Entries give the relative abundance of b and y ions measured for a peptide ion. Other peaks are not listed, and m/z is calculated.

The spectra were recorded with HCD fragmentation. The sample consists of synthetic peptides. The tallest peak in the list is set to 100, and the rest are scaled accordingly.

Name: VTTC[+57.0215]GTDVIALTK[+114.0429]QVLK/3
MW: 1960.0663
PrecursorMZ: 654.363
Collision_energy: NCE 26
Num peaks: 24
147.11 17 y1
201.12 54 b2
260.20 13 y2
359.27 5 y3
415.76 9 y6^2
462.20 3 b4
472.30 14 y7^2
487.32 9 y4
507.82 14 y8^2
564.36 4 y9^2
721.93 6 y12^2
729.46 22 y5
735.30 12 b7
750.44 23 y13^2
830.51 66 y6
834.37 19 b8
880.98 100 y15^2
931.51 32 y16^2
943.59 31 y7
947.45 9 b9
1014.63 47 y8
1018.49 10 b10
1127.71 16 y9
1341.81 3 y11

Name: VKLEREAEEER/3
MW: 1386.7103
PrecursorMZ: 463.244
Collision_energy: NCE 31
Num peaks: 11
175.12 5 y1
228.17 2 b2
304.16 8 y2
433.20 2 y3
459.72 4 y7^2
524.24 11 y8^2
562.25 1 y4
580.78 100 y9^2
633.28 2 y5
644.83 43 y10^2
762.33 2 y6

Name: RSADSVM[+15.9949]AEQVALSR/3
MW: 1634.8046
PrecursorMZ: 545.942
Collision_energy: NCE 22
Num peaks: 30
175.12 5 y1
262.15 29 y2
273.17 4 y5^2
308.66 9 b6^2
337.20 9 y6^2
375.24 31 y3
382.17 89 b7^2
401.72 5 y7^2
417.69 40 b8^2
430.20 5 b4
437.24 6 y8^2
446.27 100 y4
482.21 50 b9^2
510.76 40 y9^2
517.24 18 b5
545.34 70 y5
546.24 74 b10^2
560.29 2 y10^2
595.78 51 b11^2
616.30 86 b6
631.30 20 b12^2
673.40 83 y6
687.84 4 b13^2
763.34 46 b7
802.44 27 y7
834.38 27 b8
873.48 43 y8
963.42 19 b9
1020.51 12 y9
1091.48 14 b10

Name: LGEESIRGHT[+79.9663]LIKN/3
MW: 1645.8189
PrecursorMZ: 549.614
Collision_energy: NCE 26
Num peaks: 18
133.06 9 y1
171.11 15 b2
261.16 11 y2
300.16 8 b3
374.24 3 y3
429.20 3 b4
487.32 3 y4
490.25 3 b9^2
509.76 2 y8^2
566.31 4 y9^2
609.82 13 y10^2
637.30 7 b11^2
674.34 17 y11^2
693.84 7 b12^2
738.86 25 y12^2
757.89 7 b13^2
767.37 100 y13^2
1273.59 3 b11

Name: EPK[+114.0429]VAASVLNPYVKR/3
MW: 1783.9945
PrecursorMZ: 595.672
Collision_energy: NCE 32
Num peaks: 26
175.12 10 y1
283.18 2 y4^2
303.21 4 y2
331.70 33 y5^2
388.72 10 y6^2
402.28 7 y3
445.27 6 y7^2
469.24 5 b3
494.80 3 y8^2
538.32 4 y9^2
565.35 13 y4
573.84 5 y10^2
609.35 10 y11^2
639.35 1 b5
658.89 5 y12^2
662.40 100 y5
692.37 8 b12^2
710.38 1 b6
776.44 57 y6
797.42 4 b7
889.53 27 y7
896.48 5 b8
988.59 3 y8
1075.63 3 y9
1146.66 2 y10
1217.70 2 y11

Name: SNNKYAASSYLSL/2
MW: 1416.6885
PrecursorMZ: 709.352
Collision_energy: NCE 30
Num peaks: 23
132.10 20 y1
202.08 12 b2
219.13 100 y2
316.13 4 b3
332.22 10 y3
375.18 6 b7^2
418.70 3 b8^2
462.21 6 b9^2
495.28 2 y4
543.75 2 b10^2
600.29 2 b11^2
607.28 12 b5
643.80 8 b12^2
669.35 1 y6
678.32 16 b6
749.36 19 b7
836.39 10 b8
923.42 32 b9
974.48 4 y9
1086.49 36 b10
1199.57 12 b11
1216.62 2 y11
1286.60 1 b12

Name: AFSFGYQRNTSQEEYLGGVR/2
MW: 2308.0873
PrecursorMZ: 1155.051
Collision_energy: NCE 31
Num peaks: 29
175.12 100 y1
219.11 21 b2
274.19 6 y2
306.14 29 b3
331.21 18 y3
388.23 44 y4
501.31 26 y5
664.38 88 y6
754.88 9 y13^2
758.84 12 b13^2
793.42 68 y7
818.91 6 y14^2
823.37 18 b14^2
922.46 21 y8
928.95 6 y16^2
957.46 26 b8
1002.48 6 y17^2
1046.00 9 y18^2
1050.52 18 y9
1071.50 12 b9
1119.53 9 y19^2
1137.55 62 y10
1172.55 12 b10
1238.60 32 y11
1259.58 12 b11
1352.64 50 y12
1516.68 26 b13
1645.72 32 b14
1921.87 6 b16

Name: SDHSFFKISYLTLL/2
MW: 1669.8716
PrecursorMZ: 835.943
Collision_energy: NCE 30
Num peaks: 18
132.10 13 y1
245.19 100 y2
340.13 78 b3
346.23 19 y3
427.16 68 b4
525.26 17 b9^2
574.23 56 b5
606.79 27 b10^2
663.33 23 b11^2
713.85 63 b12^2
721.29 90 b6
734.91 19 y12^2
770.40 20 b13^2
849.39 56 b7
962.47 41 b8
1049.51 24 b9
1325.65 43 b11
1426.70 22 b12

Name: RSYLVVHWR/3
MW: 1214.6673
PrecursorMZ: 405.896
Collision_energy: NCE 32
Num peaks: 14
175.12 34 y1
244.14 6 b2
249.63 46 y3^2
299.17 8 y4^2
361.20 54 y2
407.20 61 b3
498.26 87 y3
520.29 100 b4
521.29 25 b8^2
597.33 60 y4
619.36 55 b5
696.39 15 y5
718.42 12 b6
809.48 2 y6

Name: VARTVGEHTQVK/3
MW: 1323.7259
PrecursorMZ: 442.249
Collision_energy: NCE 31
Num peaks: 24
147.11 51 y1
171.11 6 b2
246.18 22 y2
306.68 32 y5^2
327.21 5 b3
374.24 7 y3
399.71 8 y7^2
425.73 48 b8^2
428.26 7 b4
449.24 4 y8^2
475.29 43 y4
476.25 57 b9^2
527.33 9 b5
540.28 100 b10^2
577.82 16 y10^2
584.35 27 b6
589.82 32 b11^2
612.35 16 y5
613.34 36 y11^2
713.39 71 b7
798.41 9 y7
850.45 9 b8
951.50 3 b9
1079.56 3 b10

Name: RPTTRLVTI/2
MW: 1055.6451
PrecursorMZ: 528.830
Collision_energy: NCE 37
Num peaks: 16
132.10 14 y1
233.15 42 y2
254.16 4 b2
306.68 27 b5^2
355.21 8 b3
363.22 9 b6^2
412.76 13 b7^2
450.78 15 y8^2
456.26 10 b4
463.28 24 b8^2
601.40 3 y5
612.36 2 b5
702.45 9 y6
725.44 3 b6
803.50 20 y7
900.55 100 y8